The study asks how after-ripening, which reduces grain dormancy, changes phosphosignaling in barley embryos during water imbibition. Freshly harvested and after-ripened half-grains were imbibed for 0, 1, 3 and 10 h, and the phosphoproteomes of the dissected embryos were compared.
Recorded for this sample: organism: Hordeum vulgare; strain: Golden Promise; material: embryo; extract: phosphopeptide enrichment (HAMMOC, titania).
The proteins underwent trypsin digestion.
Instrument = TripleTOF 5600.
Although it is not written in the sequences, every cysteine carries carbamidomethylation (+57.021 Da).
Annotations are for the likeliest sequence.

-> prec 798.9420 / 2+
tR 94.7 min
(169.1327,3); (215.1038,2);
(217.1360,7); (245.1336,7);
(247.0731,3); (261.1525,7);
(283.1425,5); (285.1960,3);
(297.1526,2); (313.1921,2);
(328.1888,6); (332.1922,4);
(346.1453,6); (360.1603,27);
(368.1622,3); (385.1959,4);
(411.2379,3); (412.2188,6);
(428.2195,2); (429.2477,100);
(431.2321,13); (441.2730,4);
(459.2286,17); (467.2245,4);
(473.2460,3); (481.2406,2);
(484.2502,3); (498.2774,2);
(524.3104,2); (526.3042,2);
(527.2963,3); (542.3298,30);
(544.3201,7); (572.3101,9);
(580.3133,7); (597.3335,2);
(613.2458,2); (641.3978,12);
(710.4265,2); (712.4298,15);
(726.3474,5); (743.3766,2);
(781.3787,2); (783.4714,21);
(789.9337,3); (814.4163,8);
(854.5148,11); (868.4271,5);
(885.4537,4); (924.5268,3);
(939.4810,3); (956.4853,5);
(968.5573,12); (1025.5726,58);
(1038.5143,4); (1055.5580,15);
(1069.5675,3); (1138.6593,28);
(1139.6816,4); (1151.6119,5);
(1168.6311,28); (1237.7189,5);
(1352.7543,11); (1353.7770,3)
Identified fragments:
261.1525	y2+ +NK
332.1922	y3+ +A
429.2477	y4+ +P
542.3298	y5+ +L
641.3978	y6+ +V
712.4298	y7+ +A
783.4714	y8+ +A
854.5148	y9+ +A
968.5573	y10+ +N
1025.5726	y11+ +G
1138.6593	y12+ +L
1237.7189	y13+ +V
1352.7543	y14+ +D
245.1336	b2+ +LM
360.1603	b3+ +D
459.2286	b4+ +V
572.3101	b5+ +L
743.3766	b7+ +GN
814.4163	b8+ +A
885.4537	b9+ +A
956.4853	b10+ +A
1055.5580	b11+ +V
1168.6311	b12+ +L
411.2379	y4-H2O+
412.2188	y4-NH3+
726.3474	b7-NH3+
868.4271	b9-NH3+
1038.5143	b11-NH3+
1151.6119	b12-NH3+
217.1360	a2+
431.2321	a4+
544.3201	a5+
789.9337	precursor-H2O++
215.1038	internal-DV
247.0731	internal-MD
283.1425	internal-PAN
328.1888	internal-DVL
346.1453	internal-MDV
Putative IDs:
1) LMDVLGNAAAVLPANK - secure
Modifications: none; Error: -0.7 ppm; Intensity explained: 87%